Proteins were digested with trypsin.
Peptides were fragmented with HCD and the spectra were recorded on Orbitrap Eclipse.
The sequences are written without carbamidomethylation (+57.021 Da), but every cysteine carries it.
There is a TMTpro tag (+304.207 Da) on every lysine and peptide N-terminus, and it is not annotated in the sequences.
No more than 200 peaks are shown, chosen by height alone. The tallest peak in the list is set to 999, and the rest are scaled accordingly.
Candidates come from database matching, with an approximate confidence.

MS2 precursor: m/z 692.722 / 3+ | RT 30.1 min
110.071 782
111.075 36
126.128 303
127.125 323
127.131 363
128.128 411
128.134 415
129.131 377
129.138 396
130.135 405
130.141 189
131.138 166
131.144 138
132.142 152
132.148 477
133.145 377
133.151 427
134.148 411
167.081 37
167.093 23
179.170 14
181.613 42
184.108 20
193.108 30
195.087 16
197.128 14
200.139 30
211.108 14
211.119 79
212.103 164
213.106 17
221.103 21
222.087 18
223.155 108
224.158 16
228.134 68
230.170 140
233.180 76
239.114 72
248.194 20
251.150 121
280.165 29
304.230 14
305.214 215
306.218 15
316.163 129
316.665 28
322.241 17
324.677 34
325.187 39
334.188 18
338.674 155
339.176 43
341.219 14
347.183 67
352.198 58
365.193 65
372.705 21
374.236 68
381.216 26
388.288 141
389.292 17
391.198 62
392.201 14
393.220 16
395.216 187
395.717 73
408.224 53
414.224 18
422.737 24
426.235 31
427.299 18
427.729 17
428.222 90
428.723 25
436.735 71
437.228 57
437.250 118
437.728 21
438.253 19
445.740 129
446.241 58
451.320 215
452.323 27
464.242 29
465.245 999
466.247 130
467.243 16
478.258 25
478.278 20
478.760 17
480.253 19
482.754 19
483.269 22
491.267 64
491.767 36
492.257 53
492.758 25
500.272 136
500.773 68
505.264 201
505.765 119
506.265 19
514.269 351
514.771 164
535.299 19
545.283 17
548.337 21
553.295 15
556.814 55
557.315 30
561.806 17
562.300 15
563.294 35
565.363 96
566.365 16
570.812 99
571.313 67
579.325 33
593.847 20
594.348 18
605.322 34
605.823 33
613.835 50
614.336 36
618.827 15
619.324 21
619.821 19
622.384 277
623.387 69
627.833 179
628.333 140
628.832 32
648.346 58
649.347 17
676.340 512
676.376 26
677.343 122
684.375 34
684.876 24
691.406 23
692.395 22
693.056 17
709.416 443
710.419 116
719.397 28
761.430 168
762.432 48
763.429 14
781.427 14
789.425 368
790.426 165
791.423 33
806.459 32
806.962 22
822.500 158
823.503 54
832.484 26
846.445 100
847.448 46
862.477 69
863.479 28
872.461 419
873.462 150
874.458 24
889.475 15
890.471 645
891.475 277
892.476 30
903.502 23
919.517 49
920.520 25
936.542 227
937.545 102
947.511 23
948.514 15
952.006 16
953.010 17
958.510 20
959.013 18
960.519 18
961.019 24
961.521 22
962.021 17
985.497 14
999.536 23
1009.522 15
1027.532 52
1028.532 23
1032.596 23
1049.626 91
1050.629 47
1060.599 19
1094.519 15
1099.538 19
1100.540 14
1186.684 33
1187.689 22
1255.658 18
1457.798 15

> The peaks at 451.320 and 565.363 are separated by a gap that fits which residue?
The step is 114.043; asparagine (N) has residue mass 114.043 and matches it.

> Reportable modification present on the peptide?
None.

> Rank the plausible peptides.
CPNLTHLNLSGNK
Confidence in the match: 99%
Runners-up: nothing close

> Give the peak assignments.
| m/z | ion |
|---|---|
| 451.320 | y1 |
| 565.363 | y2 |
| 622.384 | y3 |
| 709.416 | y4 |
| 822.500 | y5 |
| 936.542 | y6 |
| 1049.626 | y7 |
| 1186.684 | y8 |
| 593.847 | y8++ |
| 806.459 | y12++ |
| 465.245 | b1 |
| 562.300 | b2 |
| 676.340 | b3 |
| 789.425 | b4 |
| 890.471 | b5 |
| 1027.532 | b6 |
| 514.269 | b6++ |
| 570.812 | b7++ |
| 627.833 | b8++ |
| 684.375 | b9++ |
| 548.337 | y2-NH3 |
| 691.406 | y4-H2O |
| 919.517 | y6-NH3 |
| 1032.596 | y7-NH3 |
| 872.461 | b5-H2O |
| 1009.522 | b6-H2O |
| 505.264 | b6-H2O++ |
| 561.806 | b7-H2O++ |
| 618.827 | b8-H2O++ |
| 619.324 | b8-NH3++ |
| 437.250 | a1 |
| 648.346 | a3 |
| 761.430 | a4 |
| 862.477 | a5 |
| 999.536 | a6 |
| 184.108 | int. PN-CO |
| 200.139 | int. NL-CO |
| 211.119 | int. TH-CO |
| 212.103 | int. PN |
| 221.103 | int. TH-H2O |
| 223.155 | int. HL-CO |
| 228.134 | int. NL |
| 239.114 | int. TH |
| 251.150 | int. HL |
| 325.187 | int. PNL |
| 334.188 | int. LTH-H2O |
| 341.219 | int. LNL |
| 352.198 | int. LTH |
| 365.193 | int. HLN |
| 426.235 | int. PNLT |
| 478.278 | int. HLNL |
| 563.294 | int. PNLTH |
| 676.376 | int. PNLTHL |
| 110.071 | immonium H |
| 305.214 | whole tag |
| 126.128 | reporter |
| 127.125 | reporter |
| 127.131 | reporter |
| 128.128 | reporter |
| 128.134 | reporter |
| 129.131 | reporter |
| 129.138 | reporter |
| 130.135 | reporter |
| 130.141 | reporter |
| 131.138 | reporter |
| 131.144 | reporter |
| 132.142 | reporter |
| 132.148 | reporter |
| 133.145 | reporter |
| 133.151 | reporter |
| 134.148 | reporter |
| 111.075 | immonium H isotope |
| 213.106 | int. PN isotope |
| 224.158 | int. HL-CO isotope |
| 306.218 | whole tag isotope |
| 438.253 | a1 isotope |
| 452.323 | y1 isotope |
| 466.247 | b1 isotope |
| 505.765 | b6-H2O++ isotope |
| 506.265 | b6-H2O++ 2nd isotope |
| 514.771 | b6++ isotope |
| 566.365 | y2 isotope |
| 571.313 | b7++ isotope |
| 594.348 | y8++ isotope |
| 619.821 | b8-NH3++ isotope |
| 623.387 | y3 isotope |
| 628.333 | b8++ isotope |
| 628.832 | b8++ 2nd isotope |
| 649.347 | a3 isotope |
| 677.343 | b3 isotope |
| 684.876 | b9++ isotope |
| 710.419 | y4 isotope |
| 762.432 | a4 isotope |
| 763.429 | a4 2nd isotope |
| 790.426 | b4 isotope |
| 791.423 | b4 2nd isotope |
| 806.962 | y12++ isotope |
| 823.503 | y5 isotope |
| 863.479 | a5 isotope |
| 873.462 | b5-H2O isotope |
| 874.458 | b5-H2O 2nd isotope |
| 891.475 | b5 isotope |
| 892.476 | b5 2nd isotope |
| 920.520 | y6-NH3 isotope |
| 937.545 | y6 isotope |
| 1028.532 | b6 isotope |
| 1050.629 | y7 isotope |
| 1187.689 | y8 isotope |